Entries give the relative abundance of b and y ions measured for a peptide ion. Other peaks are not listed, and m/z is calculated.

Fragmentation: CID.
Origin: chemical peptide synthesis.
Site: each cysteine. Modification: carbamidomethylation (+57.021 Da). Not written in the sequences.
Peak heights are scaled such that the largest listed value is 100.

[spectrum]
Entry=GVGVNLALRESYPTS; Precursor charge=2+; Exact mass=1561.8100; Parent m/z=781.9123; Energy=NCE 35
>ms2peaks
- 1259.674=100.0 b12
- 304.150=33.1 y3
- 1096.611=22.9 b11
- 467.214=12.3 y4
- 729.391=10.8 b14++
- 839.389=8.8 y7
- 1023.511=6.7 y9
- 880.536=6.5 b9
- 952.473=6.1 y8
- 1009.579=5.2 b10
- 678.867=4.7 b13++
- 724.435=4.1 b8
- 1250.638=4.0 y11
- 683.288=2.7 y6
- 630.341=2.4 b12++
- 1136.595=1.8 y10
- 540.314=1.7 b6
- 611.351=1.5 b7
- 554.246=1.1 y5
- 703.867=0.9 y13++
- 548.809=0.6 b11++
- 625.822=0.5 y11++
- 313.187=0.5 b4
- 512.259=0.5 y9++
- 675.357=0.5 y12++
- 427.230=0.4 b5
- 505.293=0.4 b10++
- 1406.727=0.3 y13
- 1349.706=0.1 y12
- 440.772=0.1 b9++
- 420.198=0.1 y7++
- 1356.727=0.1 b13
- 1505.796=0.1 y14
- 1457.775=0.1 b14
- 214.119=0.1 b3

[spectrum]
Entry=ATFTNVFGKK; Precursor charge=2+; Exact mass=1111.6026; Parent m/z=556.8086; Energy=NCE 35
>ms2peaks
- 470.766=100.0 y8++
- 793.457=39.3 y7
- 940.525=32.5 y8
- 521.290=27.6 y9++
- 692.409=23.3 y6
- 479.298=22.0 y4
- 966.504=16.5 b9
- 578.366=8.7 y5
- 535.251=7.8 b5
- 332.229=7.4 y3
- 634.320=6.1 b6
- 173.092=5.4 b2
- 421.208=4.4 b4
- 397.232=4.2 y7++
- 781.388=3.7 b7
- 275.208=2.6 y2
- 838.409=1.6 b8
- 320.160=1.4 b3
- 1041.573=0.3 y9

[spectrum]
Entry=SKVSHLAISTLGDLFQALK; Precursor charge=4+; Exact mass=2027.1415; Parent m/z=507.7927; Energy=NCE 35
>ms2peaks
- 655.359=100.0 b13++
- 474.937=61.6 b14+++
- 606.361=56.1 y5
- 569.335=34.4 b11++
- 711.901=29.0 b14++
- 628.019=27.6 b18+++
- 590.325=25.9 b17+++
- 884.983=25.1 b17++
- 437.242=19.6 b13+++
- 459.293=18.7 y4
- 446.250=16.1 y8++
- 597.846=12.5 b12++
- 512.793=11.0 b10++
- 360.226=9.1 y6++
- 566.646=8.4 b16+++
- 398.900=8.3 b12+++
- 523.959=8.1 b15+++
- 891.493=7.5 y8
- 719.445=7.3 y6
- 417.740=6.5 y7++
- 379.892=6.1 b11+++
- 331.234=4.9 y3
- 260.197=4.6 y2
- 303.684=4.1 y5++
- 418.753=3.8 b8++
- 834.472=3.6 y7
- 785.435=1.8 b15++
- 147.113=1.5 y1
- 462.269=1.0 b9++
- 647.710=0.9 y18+++
- 553.316=0.9 y10++
- 836.499=0.8 b8
- 653.374=0.8 y12++
- 362.211=0.7 b7++
- 745.435=0.7 y14++
- 539.294=0.6 b5
- 342.198=0.6 b10+++
- 723.415=0.5 b7
- 652.378=0.5 b6
- 542.979=0.5 y15+++
- 402.235=0.4 b4
- 326.692=0.4 b6++
- 230.150=0.4 y4++
- 241.810=0.4 b7+++
- 279.504=0.3 b8+++
- 216.134=0.3 b2
- 315.203=0.2 b3
- 1024.579=0.2 b10
- 857.480=0.2 y16++
- 813.964=0.1 y15++
- 270.150=0.1 b5++
- 308.515=0.1 b9+++
- 166.121=0.1 y3++
- 218.131=0.1 b6+++
- 923.531=0.1 b9
- 158.105=0.1 b3++
- 180.436=0.1 b5+++
- 1004.578=0.1 y9
- 1105.625=0.1 y10

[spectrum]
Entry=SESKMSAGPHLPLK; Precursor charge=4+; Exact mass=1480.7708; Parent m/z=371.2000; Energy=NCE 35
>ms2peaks
- 422.573=100.0 y12+++
- 460.272=9.9 y9++
- 416.756=9.2 y8++
- 357.250=8.5 y3
- 217.082=7.8 b2
- 506.729=6.7 b10++
- 525.792=6.0 y10++
- 465.587=4.3 y13+++
- 338.155=4.2 b10+++
- 147.113=3.6 y1
- 352.726=3.4 y6++
- 350.864=2.9 y10+++
- 470.334=2.2 y4
- 235.487=1.9 y6+++
- 235.670=1.9 y4++
- 381.237=1.8 y7++
- 216.608=1.8 b4++
- 325.644=1.3 b6++
- 563.249=1.2 b5
- 563.271=1.2 b11++
- 307.184=1.2 y9+++
- 260.197=1.0 y2
- 282.128=0.9 b5++
- 393.562=0.9 y11+++
- 278.173=0.8 y8+++
- 432.209=0.8 b4
- 375.850=0.6 b11+++
- 179.128=0.5 y3++
- 203.136=0.4 y5+++
- 304.114=0.4 b3
- 304.200=0.4 y5++
- 438.200=0.3 b9++
- 254.494=0.3 y7+++
- 607.393=0.2 y5
- 704.445=0.1 y6
- 761.467=0.1 y7
- 919.536=0.1 y9
- 778.340=0.1 b8
- 832.504=0.1 y8
- 875.393=0.1 b9
- 633.355=0.1 y12++
- 697.877=0.1 y13++

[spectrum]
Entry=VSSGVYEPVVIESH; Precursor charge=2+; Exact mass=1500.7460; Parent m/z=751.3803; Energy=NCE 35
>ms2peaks
- 1072.531=100.0 y9
- 780.425=56.8 y7
- 909.468=31.2 y8
- 722.336=13.5 b7
- 430.230=13.0 b5
- 485.235=9.0 y4
- 331.161=6.9 b4
- 658.330=6.7 y12++
- 593.293=6.5 b6
- 1017.525=6.3 b10
- 1130.609=5.5 b11
- 1228.621=4.5 y11
- 584.304=4.5 y5
- 1171.599=4.4 y10
- 372.151=4.1 y3
- 701.846=4.0 y13++
- 918.457=3.0 b9
- 1315.653=2.5 y12
- 536.769=2.3 y9++
- 1259.652=1.3 b12
- 243.109=1.2 y2
- 683.372=1.2 y6
- 390.716=0.8 y7++
- 614.814=0.7 y11++
- 586.303=0.7 y10++
- 1346.684=0.6 b13
- 819.388=0.5 b8
- 1402.685=0.3 y13
- 274.140=0.2 b3
- 455.237=0.1 y8++

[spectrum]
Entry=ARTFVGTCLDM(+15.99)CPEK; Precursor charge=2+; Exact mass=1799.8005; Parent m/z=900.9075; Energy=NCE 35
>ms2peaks
- 1121.541=100.0 b10
- 680.274=46.6 y5
- 1428.607=21.1 b12
- 373.208=16.9 y3
- 1226.485=12.0 y10
- 575.330=11.6 b5
- 1268.576=10.7 b11
- 1006.514=10.5 b9
- 865.389=8.8 y14++
- 733.399=7.8 b7
- 795.301=6.9 y6
- 893.430=5.8 b8
- 827.855=4.5 b14++
- 533.239=4.3 y4
- 476.262=4.1 b4
- 1654.702=4.0 b14
- 1068.416=4.0 y8
- 787.338=3.6 y13++
- 1325.553=3.4 y11
- 632.352=3.3 b6
- 714.807=2.2 b12++
- 1573.670=2.0 y13
- 1169.464=1.7 y9
- 561.274=1.6 b10++
- 1472.622=1.3 y12
- 585.235=1.1 y9++
- 329.193=1.0 b3
- 663.280=0.8 y11++
- 908.385=0.8 y7
- 447.219=0.7 b8++
- 276.155=0.5 y2
- 534.712=0.4 y8++
- 367.203=0.3 b7++

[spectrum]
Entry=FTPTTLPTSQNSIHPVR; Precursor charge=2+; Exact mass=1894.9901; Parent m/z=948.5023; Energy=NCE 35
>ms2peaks
- 1235.649=100.0 y11
- 824.444=80.8 y15++
- 1525.765=10.4 b14
- 508.299=9.3 y4
- 1348.733=8.9 y12
- 371.240=8.3 y3
- 618.328=5.1 y11++
- 661.356=4.3 b6
- 725.394=3.4 y13++
- 1037.549=3.3 y9
- 822.458=3.1 y7
- 874.968=3.0 y16++
- 1449.781=2.8 y13
- 674.870=2.8 y12++
- 1138.596=2.7 y10
- 1388.706=2.6 b13
- 708.415=2.4 y6
- 1721.886=1.8 b16
- 1647.881=1.6 y15
- 621.383=1.2 y5
- 548.271=0.9 b5
- 1550.828=0.8 y14
- 519.278=0.8 y9++
- 775.918=0.5 y14++
- 1188.589=0.4 b11
- 1275.622=0.4 b12
- 763.386=0.4 b14++
- 859.456=0.4 b8
- 1074.547=0.4 b10
- 447.224=0.4 b4
- 758.408=0.3 b7
- 950.517=0.2 y8
- 861.446=0.2 b16++
- 346.176=0.2 b3
- 1622.817=0.1 b15
- 811.912=0.1 b15++
- 274.187=0.1 y2
- 1748.929=0.1 y16

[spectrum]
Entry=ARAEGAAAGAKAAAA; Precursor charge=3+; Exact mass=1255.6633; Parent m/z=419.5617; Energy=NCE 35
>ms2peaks
- 584.315=100.0 b14++
- 349.683=69.9 b8++
- 548.797=50.3 b13++
- 559.320=43.7 y7
- 413.712=30.1 b10++
- 378.193=23.8 b9++
- 315.682=18.2 y8++
- 627.321=14.8 b7
- 502.298=14.4 y6
- 314.164=13.2 b7++
- 351.201=11.3 y9++
- 513.278=9.7 b12++
- 556.284=7.5 b6
- 630.357=6.9 y8
- 431.261=5.5 y5
- 280.164=5.2 y7++
- 161.092=4.9 y2
- 515.270=4.4 y13++
- 698.358=2.5 b8
- 477.759=2.2 b11++
- 485.247=2.1 b5
- 428.225=1.8 b4
- 479.751=1.6 y12++
- 232.129=1.6 y3
- 278.646=1.4 b6++
- 593.320=1.3 y14++
- 826.417=0.8 b10
- 243.127=0.6 b5++
- 701.394=0.5 y9
- 216.134=0.4 y5++
- 755.379=0.4 b9
- 415.230=0.3 y11++
- 829.453=0.2 y11
- 299.183=0.2 b3
- 228.146=0.1 b2

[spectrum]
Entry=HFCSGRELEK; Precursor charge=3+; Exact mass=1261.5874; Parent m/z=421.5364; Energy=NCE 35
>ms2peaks
- 558.748=100.0 b9++
- 409.722=95.5 y7++
- 563.271=55.3 y9++
- 494.227=25.5 b8++
- 489.737=20.7 y8++
- 285.135=13.2 b2
- 518.282=11.3 y4
- 147.113=10.3 y1
- 389.239=6.8 y3
- 373.164=6.4 b6++
- 532.197=6.0 b4
- 437.685=5.0 b7++
- 276.155=3.1 y2
- 366.206=2.6 y6++
- 589.219=2.6 b5
- 445.165=2.2 b3
- 337.695=1.7 y5++
- 818.437=1.5 y7
- 745.320=1.1 b6
- 195.123=1.0 y3++
- 674.383=0.7 y5
- 143.071=0.6 b2++
- 223.086=0.5 b3++
- 295.113=0.4 b5++
- 731.405=0.3 y6
- 987.447=0.2 b8
- 874.362=0.2 b7
- 978.467=0.1 y8

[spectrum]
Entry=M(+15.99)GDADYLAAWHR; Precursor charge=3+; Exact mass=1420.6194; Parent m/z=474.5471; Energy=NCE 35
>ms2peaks
- 637.799=100.0 y11++
- 458.743=77.5 y7++
- 551.775=70.3 y9++
- 320.669=52.5 y5++
- 569.294=46.1 y4
- 377.211=45.1 y6++
- 640.331=43.3 y5
- 498.257=39.2 y3
- 609.289=37.2 y10++
- 669.218=34.6 b6
- 516.257=24.4 y8++
- 285.151=20.2 y4++
- 782.303=19.5 b7
- 312.178=16.6 y2
- 249.632=11.4 y3++
- 205.064=10.1 b2
- 175.119=8.4 y1
- 506.155=7.5 b5
- 624.261=7.3 b11++
- 320.091=6.9 b3
- 853.340=6.2 b8
- 924.377=4.3 b9
- 753.415=3.6 y6
- 916.479=0.7 y7
- 1110.456=0.4 b10
- 1102.543=0.2 y9

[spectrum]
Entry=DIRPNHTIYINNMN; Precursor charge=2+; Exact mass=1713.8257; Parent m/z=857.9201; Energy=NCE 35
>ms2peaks
- 791.893=100.0 b13++
- 726.373=85.1 b12++
- 947.506=79.0 b8
- 800.407=62.1 y13++
- 1223.653=44.6 b10
- 1110.569=32.2 b9
- 768.334=28.8 y6
- 669.352=19.6 b11++
- 743.865=16.4 y12++
- 733.374=16.2 b6
- 834.422=11.9 b7
- 555.788=10.2 b9++
- 1330.621=9.5 y11
- 1337.696=8.7 b11
- 492.187=7.9 y4
- 385.219=7.7 b3
- 612.330=7.6 b10++
- 605.271=6.7 y5
- 596.315=4.9 b5
- 1119.525=3.9 y9
- 560.266=3.4 y9++
- 378.144=3.4 y3
- 474.257=3.2 b8++
- 881.419=2.8 y7
- 982.466=2.5 y8
- 1451.739=2.1 b12
- 264.101=1.5 y2
- 417.714=1.2 b7++
- 482.272=1.1 b4
- 665.814=0.8 y11++
- 617.288=0.8 y10++
- 1233.568=0.5 y10
- 1486.722=0.5 y12
- 1599.806=0.1 y13
- 1582.779=0.1 b13